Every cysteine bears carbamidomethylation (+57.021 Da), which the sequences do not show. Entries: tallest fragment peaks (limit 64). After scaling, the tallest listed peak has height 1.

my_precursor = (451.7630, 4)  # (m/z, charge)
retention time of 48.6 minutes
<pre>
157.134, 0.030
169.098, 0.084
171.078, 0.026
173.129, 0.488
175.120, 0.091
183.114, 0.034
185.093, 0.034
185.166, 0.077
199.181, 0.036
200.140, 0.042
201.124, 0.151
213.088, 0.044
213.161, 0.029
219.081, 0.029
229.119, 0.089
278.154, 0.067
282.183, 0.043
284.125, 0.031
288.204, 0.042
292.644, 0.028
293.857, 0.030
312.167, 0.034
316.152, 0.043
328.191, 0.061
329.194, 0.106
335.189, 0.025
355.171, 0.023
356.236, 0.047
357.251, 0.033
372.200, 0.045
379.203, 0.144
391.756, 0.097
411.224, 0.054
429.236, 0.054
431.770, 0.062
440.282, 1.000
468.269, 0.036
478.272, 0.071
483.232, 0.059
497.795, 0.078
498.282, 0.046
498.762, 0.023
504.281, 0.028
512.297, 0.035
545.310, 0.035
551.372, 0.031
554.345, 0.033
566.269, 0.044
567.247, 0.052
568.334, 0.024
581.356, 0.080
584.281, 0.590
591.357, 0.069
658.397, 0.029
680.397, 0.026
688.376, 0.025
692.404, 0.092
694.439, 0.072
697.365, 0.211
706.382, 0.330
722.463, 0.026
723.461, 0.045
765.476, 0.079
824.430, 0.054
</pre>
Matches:
* TNRPDIIDPAILRPGR (prob. 0.50)
* TNRPDILDPALLRPGR (prob. 0.50)
Mass alone cannot separate the I and L versions.
What each peak is, taking the likeliest candidate:
169.098 → int PA
175.120 → y(1)
185.093 → int PD-CO
201.124 → int DI-CO
213.088 → int PD
229.119 → int DI
282.183 → int PAI
284.125 → int DPA
292.644 → b(5)++
293.857 → y(8)+++
312.167 → y(3)-NH3
329.194 → y(3)
355.171 → b(3)-NH3
356.236 → y(6)++
372.200 → b(3)
391.756 → y(7)++
431.770 → y(8)-NH3++
440.282 → y(8)++
468.269 → y(4)-NH3
483.232 → int NRPD
497.795 → y(9)++
551.372 → int PAILR
566.269 → b(5)-H2O
568.334 → y(15)+++
581.356 → y(5)-NH3
584.281 → b(5)
694.439 → y(6)-NH3
697.365 → b(6)
765.476 → y(7)-NH3

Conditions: Source species: Homo sapiens. Cell lysate kinase enrichment on beads with three covalently bound kinase inhibitors (MIB assay), on-column trypsin digestion elution; LC-MS/MS on Q Exactive. Sample details: extract: multiplexed inhibitor bead enrichment, on-bead trypsin digestion; method: Q Exactive LC-MS/MS. MS/MS fragmentation: HCD.